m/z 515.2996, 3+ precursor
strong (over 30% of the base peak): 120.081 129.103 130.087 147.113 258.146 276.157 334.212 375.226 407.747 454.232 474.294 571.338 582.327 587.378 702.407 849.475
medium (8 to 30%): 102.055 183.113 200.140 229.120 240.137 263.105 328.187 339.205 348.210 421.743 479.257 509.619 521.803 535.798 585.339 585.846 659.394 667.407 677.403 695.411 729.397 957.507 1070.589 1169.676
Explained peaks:
  129.103 y1-H2O
  120.081 Imm-F
  702.407 y6
  147.113 y1
  849.475 y7
  582.327 b5
  375.226 y3
  587.378 y5
  130.087 y1-NH3
  474.294 y4
  258.146 y2-H2O
  276.157 y2
  454.232 b4
  479.257 b8++
  339.205 b3
  183.113 a2
  695.411 b6
  535.798 b9++
  348.210 b6++
  957.507 b8
  229.120 internal DL
  102.055 Imm-E
  328.187 internal DLV
  1070.589 b9
  677.403 b6-H2O
  585.339 b10++
  421.743 b7++
  263.105 internal FD
  509.619 p-NH3+++
Best match: [-18.0106]-EVKDKIFDLVVEK [35%]; another sequence or form [65%]

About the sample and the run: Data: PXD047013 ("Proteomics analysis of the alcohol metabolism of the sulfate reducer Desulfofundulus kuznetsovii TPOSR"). The sample is from Desulfofundulus sp. TPOSR. The sample: strain: TPOSR (DSM 110707); genome: GCF_011393055.1; material: cells; treatment: lactate (20 mM) as electron donor; time: mid-exponential phase. enzyme=trypsin. Which instrument and fragmentation? Orbitrap Exploris 480 and HCD.